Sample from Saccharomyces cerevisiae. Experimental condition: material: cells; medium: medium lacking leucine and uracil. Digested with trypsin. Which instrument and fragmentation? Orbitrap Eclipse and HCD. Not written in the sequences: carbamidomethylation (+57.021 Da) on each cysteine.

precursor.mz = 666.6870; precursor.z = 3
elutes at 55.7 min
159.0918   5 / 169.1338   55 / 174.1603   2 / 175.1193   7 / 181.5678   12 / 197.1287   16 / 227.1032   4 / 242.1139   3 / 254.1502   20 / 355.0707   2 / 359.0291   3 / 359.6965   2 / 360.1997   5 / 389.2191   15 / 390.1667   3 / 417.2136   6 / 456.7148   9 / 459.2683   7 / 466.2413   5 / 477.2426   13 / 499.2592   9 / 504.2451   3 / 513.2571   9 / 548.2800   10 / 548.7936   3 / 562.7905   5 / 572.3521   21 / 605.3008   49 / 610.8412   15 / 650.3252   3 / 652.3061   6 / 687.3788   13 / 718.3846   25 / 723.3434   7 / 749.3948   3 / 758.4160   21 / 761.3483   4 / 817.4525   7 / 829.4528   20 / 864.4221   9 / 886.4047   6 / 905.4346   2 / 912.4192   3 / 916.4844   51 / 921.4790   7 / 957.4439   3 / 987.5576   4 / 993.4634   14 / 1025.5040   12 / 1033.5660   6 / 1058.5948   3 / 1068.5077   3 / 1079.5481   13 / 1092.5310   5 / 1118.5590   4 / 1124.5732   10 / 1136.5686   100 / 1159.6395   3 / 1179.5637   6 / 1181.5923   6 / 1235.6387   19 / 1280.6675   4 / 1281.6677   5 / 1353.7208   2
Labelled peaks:
  175.1193 y1 +R
  477.2426 y5
  548.2800 y6 +A
  605.3008 y7 +G
  718.3846 y8 +I
  359.6965 y8++
  817.4525 y9 +V
  987.5576 y11 +GL
  1058.5948 y12 +A
  1159.6395 y13 +T
  1353.7208 y15 +GH
  921.4790 y19++
  254.1502 b3 +GVP
  1068.5077 b11
  1181.5923 b12 +L
  1280.6675 b13 +V
  390.1667 internal PEY
  1281.6677 b13 13C
Best match: GVPEYVGHTAGLVIGAGGTSR
How sure: 0.99
Other possibilities: -
PTMs: none
Formula: C87H140N26O28
Calculated monoisotopic mass: 1997.0330 Da
Error: +3.1 ppm
Matched intensity: 24%
Backbone bonds with an ion: 13 of 20
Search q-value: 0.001
Neutral mass: 1997.039 Da
Peptide ends: one end was not made by the enzyme